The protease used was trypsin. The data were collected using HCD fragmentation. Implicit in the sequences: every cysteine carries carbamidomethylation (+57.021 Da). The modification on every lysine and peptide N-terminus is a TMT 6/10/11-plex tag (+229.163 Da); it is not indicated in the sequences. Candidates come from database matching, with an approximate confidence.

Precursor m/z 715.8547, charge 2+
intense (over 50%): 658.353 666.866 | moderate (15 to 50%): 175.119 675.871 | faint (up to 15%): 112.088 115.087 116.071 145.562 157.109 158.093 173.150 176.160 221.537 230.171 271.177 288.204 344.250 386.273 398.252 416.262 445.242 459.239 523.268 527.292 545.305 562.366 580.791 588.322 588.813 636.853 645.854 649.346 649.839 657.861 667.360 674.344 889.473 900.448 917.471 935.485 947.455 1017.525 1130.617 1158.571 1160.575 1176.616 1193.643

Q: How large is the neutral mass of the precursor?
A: Using (m/z − 1.00728) × 2, the mass is 1429.695 Da.

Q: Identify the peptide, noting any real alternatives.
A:
1. RGFS[Phospho]EEQLR - 99%

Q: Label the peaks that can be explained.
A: 112.088 -> immonium R-NH3; 157.109 -> y1-H2O; 158.093 -> y1-NH3; 175.119 -> y1; 230.171 -> tag ion; 271.177 -> y2-NH3; 288.204 -> y2; 386.273 -> b1; 398.252 -> y3-H2O; 416.262 -> y3; 459.239 -> b6-H3PO4^2; 523.268 -> b7-H3PO4^2; 527.292 -> y4-H2O; 545.305 -> y4; 562.366 -> a3; 666.866 -> p-H3PO4^2; 674.344 -> y5; 917.471 -> b6-H3PO4; 947.455 -> y8-H3PO4